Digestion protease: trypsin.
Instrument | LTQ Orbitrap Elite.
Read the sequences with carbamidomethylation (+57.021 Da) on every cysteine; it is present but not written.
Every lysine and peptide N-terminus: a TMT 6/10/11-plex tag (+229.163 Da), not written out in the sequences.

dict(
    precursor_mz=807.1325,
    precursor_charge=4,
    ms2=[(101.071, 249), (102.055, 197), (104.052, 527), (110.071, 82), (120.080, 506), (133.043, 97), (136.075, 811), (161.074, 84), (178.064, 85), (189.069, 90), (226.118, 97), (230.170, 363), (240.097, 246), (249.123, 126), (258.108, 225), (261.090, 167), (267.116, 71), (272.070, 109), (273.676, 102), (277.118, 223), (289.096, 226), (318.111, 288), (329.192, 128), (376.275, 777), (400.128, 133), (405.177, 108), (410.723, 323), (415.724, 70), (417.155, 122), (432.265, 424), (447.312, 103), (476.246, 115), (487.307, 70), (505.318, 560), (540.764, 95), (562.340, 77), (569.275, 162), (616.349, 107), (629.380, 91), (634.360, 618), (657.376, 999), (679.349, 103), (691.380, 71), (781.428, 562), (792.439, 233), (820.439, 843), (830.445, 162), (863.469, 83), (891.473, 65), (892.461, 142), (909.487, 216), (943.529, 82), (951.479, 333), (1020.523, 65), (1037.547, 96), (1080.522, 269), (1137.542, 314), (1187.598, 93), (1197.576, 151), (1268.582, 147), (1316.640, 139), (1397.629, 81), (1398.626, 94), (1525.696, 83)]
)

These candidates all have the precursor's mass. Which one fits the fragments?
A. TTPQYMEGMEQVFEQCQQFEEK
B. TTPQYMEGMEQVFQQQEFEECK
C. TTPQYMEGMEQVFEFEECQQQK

Pick A, TTPQYMEGMEQVFEQCQQFEEK. Matched b and y ions stand at 16 for A, 10 for B and 10 for C.

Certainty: 0.99
Assigned peaks:
376.28	y1
505.32	y2
634.36	y3
781.43	y4
909.49	y5
1037.55	y6
1197.58	y7
432.27	b2
657.38	b4
820.44	b5
951.48	b6
1080.52	b7
1137.54	b8
1268.58	b9
1397.63	b10
1525.70	b11
487.31	y2-18
616.35	y3-18
891.47	y5-18
892.46	y5-17
1020.52	y6-17
629.38	a4
792.44	a5
161.07	int(GM-28)
189.07	int(GM)
226.12	int(PQ)
240.10	int(EQ-18)
249.12	int(FE-28)
258.11	int(EQ)
261.09	int(ME)
277.12	int(FE)
289.10	int(QC)
318.11	int(MEG)
405.18	int(FEQ)
417.16	int(QCQ)
101.07	imm Q
102.06	imm E
104.05	imm M
120.08	imm F
133.04	imm C(cam)
136.08	imm Y
230.17	intact tag
1398.63	b10 iso1